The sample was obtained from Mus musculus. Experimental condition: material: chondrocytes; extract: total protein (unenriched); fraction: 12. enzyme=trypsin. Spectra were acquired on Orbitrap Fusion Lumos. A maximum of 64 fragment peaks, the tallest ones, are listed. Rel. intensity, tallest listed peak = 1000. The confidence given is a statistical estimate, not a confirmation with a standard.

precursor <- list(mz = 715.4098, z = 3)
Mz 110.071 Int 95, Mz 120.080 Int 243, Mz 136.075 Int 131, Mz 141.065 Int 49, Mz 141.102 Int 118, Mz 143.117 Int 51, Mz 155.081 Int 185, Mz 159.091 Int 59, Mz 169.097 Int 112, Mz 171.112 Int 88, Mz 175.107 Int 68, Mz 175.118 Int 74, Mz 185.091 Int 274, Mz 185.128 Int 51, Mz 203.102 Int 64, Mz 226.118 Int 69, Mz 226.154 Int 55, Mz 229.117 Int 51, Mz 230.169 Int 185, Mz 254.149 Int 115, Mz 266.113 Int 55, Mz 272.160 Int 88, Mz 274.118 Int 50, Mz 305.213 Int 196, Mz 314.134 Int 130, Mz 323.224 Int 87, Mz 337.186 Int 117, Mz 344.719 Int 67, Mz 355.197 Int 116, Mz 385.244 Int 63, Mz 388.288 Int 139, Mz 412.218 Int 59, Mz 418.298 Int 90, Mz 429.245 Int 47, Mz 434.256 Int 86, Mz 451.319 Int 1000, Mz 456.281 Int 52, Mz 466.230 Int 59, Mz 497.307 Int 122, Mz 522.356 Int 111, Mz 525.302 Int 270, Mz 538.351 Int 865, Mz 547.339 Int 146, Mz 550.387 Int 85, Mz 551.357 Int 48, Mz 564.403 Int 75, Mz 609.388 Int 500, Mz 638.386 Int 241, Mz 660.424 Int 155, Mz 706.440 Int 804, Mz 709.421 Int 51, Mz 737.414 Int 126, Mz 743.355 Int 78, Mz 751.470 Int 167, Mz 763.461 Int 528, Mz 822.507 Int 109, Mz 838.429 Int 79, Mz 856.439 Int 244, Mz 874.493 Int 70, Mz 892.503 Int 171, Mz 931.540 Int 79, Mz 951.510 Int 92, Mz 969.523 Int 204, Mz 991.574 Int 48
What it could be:
- TTEPGVTGLILAVEGPASK(tmtpro) [0.99]
Mods: a TMTpro tag on K19
Chemical formula: C89[13C]7H163N21[15N]2O31
Theoretical neutral mass: 2143.2061 Da
Mass error: +0.7 ppm
Bonds covered: 11 of 18
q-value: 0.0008
Protein: Protein RRP5 homolog (Pdcd11, Q6NS46)
Protein positions: 982-1000
Measured neutral mass: 2143.208 Da
Fragment matches:
451.319: y1
538.351: y2
706.440: y4
763.461: y5
609.388: y3
185.091: b2-H2O
525.302: int(PGVTGL)
856.439: b9
969.523: b10
305.213: whole tag
155.081: int(PG)
892.503: y6
314.134: b3-H2O
141.102: int(PA-CO)
355.197: int(PGVT)
254.149: int(PGV)
169.097: int(PA)
951.510: b10-H2O
272.160: int(TGL)
171.112: int(GL)
838.429: b9-H2O
743.355: b8
874.493: y6-H2O
226.118: int(GPA)
175.107: a2
344.719: y4-H2O(2+)
203.102: b2
385.244: int(TGLI)
412.218: int(PGVTG)
143.117: int(GL-CO)
229.117: int(VE)
185.128: int(LA)
991.574: y7